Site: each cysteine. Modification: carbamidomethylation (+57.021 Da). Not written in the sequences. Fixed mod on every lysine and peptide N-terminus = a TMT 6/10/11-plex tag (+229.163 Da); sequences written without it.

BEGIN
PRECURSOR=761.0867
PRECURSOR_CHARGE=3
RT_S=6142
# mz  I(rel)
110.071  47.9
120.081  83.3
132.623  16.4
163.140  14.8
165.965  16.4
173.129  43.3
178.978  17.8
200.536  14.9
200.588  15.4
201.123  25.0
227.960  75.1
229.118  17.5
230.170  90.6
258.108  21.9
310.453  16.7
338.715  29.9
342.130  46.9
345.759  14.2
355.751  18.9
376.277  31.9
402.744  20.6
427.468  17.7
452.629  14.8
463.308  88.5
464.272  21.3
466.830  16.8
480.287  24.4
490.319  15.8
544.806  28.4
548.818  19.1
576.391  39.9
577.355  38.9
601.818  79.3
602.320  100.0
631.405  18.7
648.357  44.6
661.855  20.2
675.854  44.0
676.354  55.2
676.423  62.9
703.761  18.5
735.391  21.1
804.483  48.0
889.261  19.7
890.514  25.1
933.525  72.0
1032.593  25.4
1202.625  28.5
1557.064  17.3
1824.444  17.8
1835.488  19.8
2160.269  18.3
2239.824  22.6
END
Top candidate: AYIVQEVIDMGGEAISK
Assignment confidence: high, 99%
PTMs: only the fixed ones
Molecular formula: C96[13C]8H171N21[15N]2O31S
Theoretical neutral mass: 2280.2441 Da
Error: -2.6 ppm
Intensity explained: 32%
Bond coverage: 10 of 16
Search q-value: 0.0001
Measured neutral mass: 2280.238 Da
Fragment assignments:
  230.170 cleaved tag
  258.108 GEA internal
  376.277 y1+
  463.308 y2+
  464.272 b2+
  576.391 y3+
  577.355 b3+
  676.423 b4+
  804.483 b5+
  890.514 y7+
  933.525 b6+
  1032.593 b7+

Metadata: Organism(s): Drosophila melanogaster. Recorded for this sample: material: embryos; time: 18-24 h after egg laying; extract: anti-HA immunoprecipitation; mixed conditions: BRWD3-HA IP and Oregon-R control IP, 3 replicates each. Proteins were subjected to digestion with trypsin. Instrument = Orbitrap Fusion; fragmentation = HCD.